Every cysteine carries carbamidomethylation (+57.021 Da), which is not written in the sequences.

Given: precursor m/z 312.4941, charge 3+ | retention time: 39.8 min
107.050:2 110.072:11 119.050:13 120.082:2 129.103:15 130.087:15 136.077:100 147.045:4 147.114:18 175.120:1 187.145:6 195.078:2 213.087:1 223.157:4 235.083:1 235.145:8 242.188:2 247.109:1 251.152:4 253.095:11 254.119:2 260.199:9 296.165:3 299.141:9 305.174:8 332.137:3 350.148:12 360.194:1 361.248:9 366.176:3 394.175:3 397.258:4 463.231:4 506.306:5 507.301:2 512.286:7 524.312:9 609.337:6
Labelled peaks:
136.077 immonium Y
147.114 y1
130.087 y1-NH3
129.103 y1-H2O
350.148 int PDH
253.095 int DH
110.072 immonium H
260.199 y2
299.141 a2
305.174 y5(2+)
512.286 y4
609.337 y5
397.258 y3
223.157 int HI-CO
463.231 int PDHI
251.152 int HI
296.165 y5-H2O(2+)
242.188 y2-H2O
213.087 int PD
Match: YYPDHIK
Posterior probability: 0.99
Lower-ranked matches: none
Mods: none; Elemental formula: C45H62N10O12; Monoisotopic mass: 934.4549 Da; Mass error: +6.0 ppm; Protein: Protein O-mannosyl-transferase TMTC3 (TMTC3, Q6ZXV5); Protein positions: 732-738; Protein's organism: Homo sapiens; Measured neutral mass: 934.460 Da

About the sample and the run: The sample is from Homo sapiens. The sample: material: cell line. The protease used was trypsin. Spectra were acquired by HCD fragmentation.